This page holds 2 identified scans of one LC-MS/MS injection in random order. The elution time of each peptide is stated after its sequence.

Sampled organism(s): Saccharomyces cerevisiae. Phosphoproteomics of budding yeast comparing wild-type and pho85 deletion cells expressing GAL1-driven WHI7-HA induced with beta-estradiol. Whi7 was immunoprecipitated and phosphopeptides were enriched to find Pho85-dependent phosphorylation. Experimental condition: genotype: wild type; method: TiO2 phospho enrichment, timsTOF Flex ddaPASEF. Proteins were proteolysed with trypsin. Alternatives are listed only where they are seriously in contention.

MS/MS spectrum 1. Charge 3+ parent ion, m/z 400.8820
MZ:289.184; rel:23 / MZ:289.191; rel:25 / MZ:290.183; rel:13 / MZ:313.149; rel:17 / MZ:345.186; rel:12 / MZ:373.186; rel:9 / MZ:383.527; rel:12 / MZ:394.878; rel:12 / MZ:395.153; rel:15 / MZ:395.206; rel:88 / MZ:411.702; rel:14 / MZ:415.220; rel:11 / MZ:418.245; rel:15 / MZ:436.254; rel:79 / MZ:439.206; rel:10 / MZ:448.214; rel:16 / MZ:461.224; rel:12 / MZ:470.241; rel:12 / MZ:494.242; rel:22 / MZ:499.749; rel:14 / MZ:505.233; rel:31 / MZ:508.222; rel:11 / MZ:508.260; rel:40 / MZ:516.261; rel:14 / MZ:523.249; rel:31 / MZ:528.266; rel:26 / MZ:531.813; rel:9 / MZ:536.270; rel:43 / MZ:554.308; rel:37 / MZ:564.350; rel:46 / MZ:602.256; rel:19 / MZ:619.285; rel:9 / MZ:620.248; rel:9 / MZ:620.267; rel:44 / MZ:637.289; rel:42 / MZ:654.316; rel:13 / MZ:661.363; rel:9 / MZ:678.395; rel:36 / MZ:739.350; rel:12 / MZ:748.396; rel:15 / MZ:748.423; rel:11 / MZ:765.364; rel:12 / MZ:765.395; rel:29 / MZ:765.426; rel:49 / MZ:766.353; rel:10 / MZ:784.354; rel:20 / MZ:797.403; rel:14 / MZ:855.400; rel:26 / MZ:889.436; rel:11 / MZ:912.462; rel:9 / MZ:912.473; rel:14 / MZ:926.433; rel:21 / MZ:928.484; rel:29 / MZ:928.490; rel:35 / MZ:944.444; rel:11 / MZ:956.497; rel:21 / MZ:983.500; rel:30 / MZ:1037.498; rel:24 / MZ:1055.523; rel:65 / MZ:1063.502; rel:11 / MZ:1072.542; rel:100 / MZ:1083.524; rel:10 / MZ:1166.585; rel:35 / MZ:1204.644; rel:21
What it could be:
* KGSYSNKFAAK [99%]
Fragment ions:
y3	289.184
y4	436.254
y5	564.350
y6	678.395
y7	765.426
y8	928.490
y9^2	508.260
y10	1072.542
b5	523.249
b6	637.289
b7	765.395
b8	912.462
b9	983.500
y4-H2O	418.245
y6-NH3	661.363
y7-NH3	748.396
y9-NH3^2	499.749
y10-NH3	1055.523
y10-NH3^2	528.266
b5-H2O	505.233
b6-H2O	619.285
b6-NH3	620.267
b8-NH3^2	448.214
b10-NH3	1037.498
p-H2O^3	394.878
p-NH3^3	395.206
int(GSYS)	395.153
Recorded at 2.3 min

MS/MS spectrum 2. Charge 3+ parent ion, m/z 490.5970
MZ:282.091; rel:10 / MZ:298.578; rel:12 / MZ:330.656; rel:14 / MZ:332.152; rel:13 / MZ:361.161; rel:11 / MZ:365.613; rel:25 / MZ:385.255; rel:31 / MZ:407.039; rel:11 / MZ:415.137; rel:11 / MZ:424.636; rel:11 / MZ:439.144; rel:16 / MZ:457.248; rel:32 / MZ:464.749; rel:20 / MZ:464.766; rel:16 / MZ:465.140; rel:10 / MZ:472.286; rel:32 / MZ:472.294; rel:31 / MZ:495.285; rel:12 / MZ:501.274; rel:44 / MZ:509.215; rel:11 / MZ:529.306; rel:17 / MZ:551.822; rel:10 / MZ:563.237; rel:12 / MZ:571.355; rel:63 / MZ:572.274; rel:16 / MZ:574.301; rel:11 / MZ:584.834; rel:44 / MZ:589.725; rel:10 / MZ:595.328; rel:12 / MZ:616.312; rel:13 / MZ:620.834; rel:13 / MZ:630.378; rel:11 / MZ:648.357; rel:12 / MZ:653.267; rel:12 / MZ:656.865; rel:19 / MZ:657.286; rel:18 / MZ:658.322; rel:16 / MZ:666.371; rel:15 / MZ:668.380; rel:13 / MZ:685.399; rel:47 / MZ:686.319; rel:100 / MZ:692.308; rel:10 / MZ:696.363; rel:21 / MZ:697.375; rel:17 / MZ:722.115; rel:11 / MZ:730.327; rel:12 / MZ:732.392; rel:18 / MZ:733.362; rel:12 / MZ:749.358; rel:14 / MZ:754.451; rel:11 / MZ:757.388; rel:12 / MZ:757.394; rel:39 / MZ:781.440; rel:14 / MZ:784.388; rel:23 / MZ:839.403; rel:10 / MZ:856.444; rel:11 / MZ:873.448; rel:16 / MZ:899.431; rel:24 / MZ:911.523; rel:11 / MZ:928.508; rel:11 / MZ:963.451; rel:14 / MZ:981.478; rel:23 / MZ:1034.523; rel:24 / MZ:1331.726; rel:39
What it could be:
* SNRVDNVNVSPLR [99%]
Fragment ions:
y3	385.255
y4	472.286
y5	571.355
y6	685.399
b4	457.248
b5	572.274
b6	686.319
b8	899.431
b9-NH3	981.478
a6	658.322
Recorded at 8.5 min